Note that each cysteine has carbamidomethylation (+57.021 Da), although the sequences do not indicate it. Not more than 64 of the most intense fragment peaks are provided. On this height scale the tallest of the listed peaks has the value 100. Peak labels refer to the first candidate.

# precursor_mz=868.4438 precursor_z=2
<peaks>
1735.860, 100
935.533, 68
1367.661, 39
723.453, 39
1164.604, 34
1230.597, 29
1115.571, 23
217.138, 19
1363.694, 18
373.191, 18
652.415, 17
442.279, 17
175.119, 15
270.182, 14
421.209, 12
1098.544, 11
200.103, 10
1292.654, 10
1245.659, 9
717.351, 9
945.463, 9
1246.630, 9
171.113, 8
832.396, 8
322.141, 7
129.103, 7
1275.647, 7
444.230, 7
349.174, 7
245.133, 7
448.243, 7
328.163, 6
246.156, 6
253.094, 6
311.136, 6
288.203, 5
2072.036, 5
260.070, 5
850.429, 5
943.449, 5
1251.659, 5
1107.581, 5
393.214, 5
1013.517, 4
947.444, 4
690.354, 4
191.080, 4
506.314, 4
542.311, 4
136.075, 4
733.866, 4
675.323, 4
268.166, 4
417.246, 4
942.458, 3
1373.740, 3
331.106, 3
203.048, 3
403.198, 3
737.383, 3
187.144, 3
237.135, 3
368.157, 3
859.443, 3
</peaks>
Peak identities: y1 175.12, y2 246.16, y4 442.28, y6 652.42, y7 723.45, y9 935.53, y11 1107.58, y12 1164.60, y13 1292.65, y14 1363.69, b2 245.13, b3 373.19, b4 444.23, y13-NH3 1275.65, y15-H2O(2+) 737.38, a2 217.14, p-H2O(2+) 859.44, internal PVA 268.17, internal QAQ 328.16
Top candidate: MIQAQGGDPDAPLPVAR (99%)
Elemental formula: C74H122N22O24S; Monoisotopic mass: 1734.8723 Da; Error: +0.4 ppm; Explained intensity: 41%; Cleavages seen: 11 of 16; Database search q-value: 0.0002; Source protein: Pyrimidine-nucleoside phosphorylase (pdp, A0ABY3YZG9); Position in protein: 306-322; Protein's organism: Streptomyces rimosus; Precursor neutral mass: 1734.873 Da; Residues the ladder does not order: M1-I2, G7-D8, P9-D10, P12-L13, P14-V15

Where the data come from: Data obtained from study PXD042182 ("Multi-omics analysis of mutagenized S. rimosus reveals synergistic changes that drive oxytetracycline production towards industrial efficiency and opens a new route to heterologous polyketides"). The analysed material came from Streptomyces rimosus subsp. rimosus. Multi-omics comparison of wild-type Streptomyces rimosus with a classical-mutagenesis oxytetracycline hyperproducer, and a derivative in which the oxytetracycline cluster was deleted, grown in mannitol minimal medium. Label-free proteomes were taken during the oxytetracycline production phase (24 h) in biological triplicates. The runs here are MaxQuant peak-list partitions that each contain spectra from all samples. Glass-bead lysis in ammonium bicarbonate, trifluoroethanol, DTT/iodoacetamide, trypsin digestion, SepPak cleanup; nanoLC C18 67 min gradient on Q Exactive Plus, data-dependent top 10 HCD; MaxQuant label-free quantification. Experimental condition: material: cells. Protein cleavage by trypsin. Peaks come from MaxQuant's processed lists, in which most multiply charged fragments are given as 1+.